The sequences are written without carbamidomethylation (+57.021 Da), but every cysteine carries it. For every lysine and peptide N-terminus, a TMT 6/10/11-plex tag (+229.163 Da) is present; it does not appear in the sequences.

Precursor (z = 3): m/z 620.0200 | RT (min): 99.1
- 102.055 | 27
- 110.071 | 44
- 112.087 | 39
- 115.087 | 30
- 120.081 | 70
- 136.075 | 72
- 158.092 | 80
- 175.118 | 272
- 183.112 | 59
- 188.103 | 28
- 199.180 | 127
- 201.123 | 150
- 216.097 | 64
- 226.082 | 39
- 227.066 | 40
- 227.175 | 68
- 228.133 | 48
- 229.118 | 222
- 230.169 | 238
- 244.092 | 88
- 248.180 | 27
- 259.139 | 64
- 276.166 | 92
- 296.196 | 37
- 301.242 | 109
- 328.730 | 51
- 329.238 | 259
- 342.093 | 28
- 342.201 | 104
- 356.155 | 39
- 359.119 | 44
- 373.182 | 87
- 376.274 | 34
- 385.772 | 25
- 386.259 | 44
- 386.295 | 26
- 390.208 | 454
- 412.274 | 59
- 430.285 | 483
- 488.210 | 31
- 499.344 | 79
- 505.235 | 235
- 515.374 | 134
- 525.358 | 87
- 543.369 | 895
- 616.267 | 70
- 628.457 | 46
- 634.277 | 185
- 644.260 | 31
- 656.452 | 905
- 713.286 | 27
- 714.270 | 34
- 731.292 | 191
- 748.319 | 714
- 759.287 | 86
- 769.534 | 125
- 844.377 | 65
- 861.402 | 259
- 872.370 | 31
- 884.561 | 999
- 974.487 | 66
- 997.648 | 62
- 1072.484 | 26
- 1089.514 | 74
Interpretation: VTILLDLLNEDNTR, very strong, 99%
Molecular formula: C78[13C]4H141N20[15N]O27; Calculated mass: 1857.0410 Da; Error: -1.5 ppm; Bonds covered: 13 of 13; Protein match: E3 ubiquitin-protein ligase RNF213 (Rnf213, E9Q555); Species: Mus musculus
Fragment annotation:
175.12: y1
276.17: y2
390.21: y3
505.24: y4
634.28: y5
748.32: y6
861.40: y7
974.49: y8
1089.51: y9
329.24: b1
430.29: b2
543.37: b3
656.45: b4
769.53: b5
884.56: b6
997.65: b7
158.09: y1-NH3
259.14: y2-NH3
373.18: y3-NH3
488.21: y4-NH3
616.27: y5-H2O
731.29: y6-NH3
844.38: y7-NH3
1072.48: y9-NH3
412.27: b2-H2O
525.36: b3-H2O
301.24: a1
515.37: a3
628.46: a4
188.10: NT-CO internal
199.18: IL-CO internal
201.12: LD-CO internal
216.10: NT internal
226.08: NE-H2O internal
227.18: IL internal
228.13: LN internal
229.12: LD internal
244.09: NE internal
342.20: LLD internal
359.12: NED internal
102.06: E immonium
112.09: R-NH3 immonium
230.17: cleaved tag

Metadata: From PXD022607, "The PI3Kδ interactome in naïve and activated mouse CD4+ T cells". The specimen is from Mus musculus. Sample details: material: CD4+ T cell blasts; extract: streptavidin affinity purification; mixed: p110δ-AviTag vs control pull-down, unstimulated vs TCR-stimulated. Cleaved with trypsin. Instrument = Q Exactive Plus; fragmentation = HCD.